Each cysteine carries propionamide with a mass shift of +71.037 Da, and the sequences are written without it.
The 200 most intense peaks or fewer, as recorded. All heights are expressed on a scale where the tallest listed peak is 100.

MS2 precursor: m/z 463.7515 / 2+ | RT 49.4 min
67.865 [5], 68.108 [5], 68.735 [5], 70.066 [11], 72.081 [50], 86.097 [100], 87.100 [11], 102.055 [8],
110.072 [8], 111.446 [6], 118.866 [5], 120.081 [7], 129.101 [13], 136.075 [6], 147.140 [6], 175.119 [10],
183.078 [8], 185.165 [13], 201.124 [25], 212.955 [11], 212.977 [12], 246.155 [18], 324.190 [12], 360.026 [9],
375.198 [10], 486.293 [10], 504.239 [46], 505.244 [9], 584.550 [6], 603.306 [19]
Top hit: (-17.03)-QVLVEEAR
Match probability: 99%
Modifications: cyclisation to pyroglutamate on the N-terminus
Formula: C40H67N11O14
Mass error: +1.7 ppm
Cleavages seen: 5 of 7
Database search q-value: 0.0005
Source protein: small monomeric GTPase (RALB, F6PWS3)
Location: 351-358
Protein's organism: Bos taurus
Precursor neutral mass: 925.488 Da
Order not shown by the fragments: Q1-L3
Peak labels: 86.097: imm L/I; 72.081: imm V; 504.239: y4; 603.306: y5; 246.155: y2; 324.190: b3; 87.100: imm L/I isotope; 175.119: y1; 375.198: y3; 505.244: y4 isotope; 102.055: imm E

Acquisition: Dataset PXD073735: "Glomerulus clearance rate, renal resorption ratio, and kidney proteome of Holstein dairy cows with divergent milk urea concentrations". Taxonomy: Bos taurus. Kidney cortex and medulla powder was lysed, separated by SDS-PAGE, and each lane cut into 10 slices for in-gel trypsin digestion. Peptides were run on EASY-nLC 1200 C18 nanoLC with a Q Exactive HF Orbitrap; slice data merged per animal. Sample conditions: strain: German Holstein; material: kidney cortex and medulla; medium: total mixed ration, 15% crude protein. Protease used: trypsin. What were the spectra measured on? Q Exactive HF.